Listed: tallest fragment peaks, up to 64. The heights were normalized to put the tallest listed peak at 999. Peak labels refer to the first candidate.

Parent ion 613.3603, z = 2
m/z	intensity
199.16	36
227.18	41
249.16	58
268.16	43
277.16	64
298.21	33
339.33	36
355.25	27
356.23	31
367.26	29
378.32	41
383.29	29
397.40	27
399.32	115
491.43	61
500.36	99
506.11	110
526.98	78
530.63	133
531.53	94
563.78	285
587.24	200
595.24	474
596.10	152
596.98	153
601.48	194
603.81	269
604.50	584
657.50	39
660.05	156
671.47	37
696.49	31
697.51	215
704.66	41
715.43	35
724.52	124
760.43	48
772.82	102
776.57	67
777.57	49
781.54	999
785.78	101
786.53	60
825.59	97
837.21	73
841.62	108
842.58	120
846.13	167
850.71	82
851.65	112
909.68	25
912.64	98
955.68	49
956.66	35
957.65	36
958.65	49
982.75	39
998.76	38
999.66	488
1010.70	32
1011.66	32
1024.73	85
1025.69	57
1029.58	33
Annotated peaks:
y2 +IR[Label:13C(6)15N(4)] 298.21
y3 +T 399.32
y6 +ANL 697.51
y7 +Q 825.59
y8 +S 912.64
y9 +S 999.66
y9++ 500.36
b2 +IL 227.18
b4-H2O 383.29
b7-H2O 696.49
b10-NH3 1024.73
parent-H2O++ 604.50
b10-NH3 M+1 1025.69
Hits:
- ILSSQANLTIR[Label:13C(6)15N(4)], probability 99%
Error: -0.4 ppm
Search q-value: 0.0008
Protein's organism: Staphylococcus aureus
Precursor neutral mass: 1224.706 Da
Residues whose order the peaks leave open: A6-L8, I10-R11

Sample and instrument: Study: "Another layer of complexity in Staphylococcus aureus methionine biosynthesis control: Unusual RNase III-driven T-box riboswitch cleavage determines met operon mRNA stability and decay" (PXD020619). Material from Staphylococcus aureus subsp. aureus str. Newman was analysed. Sample details: strain: Newman; material: cells; medium: chemically defined medium without methionine; treatment: methionine addition after methionine deprivation; dose: 10 mM methionine. Cleavage enzyme: trypsin. Expect fragment mass errors of up to 0.5 m/z.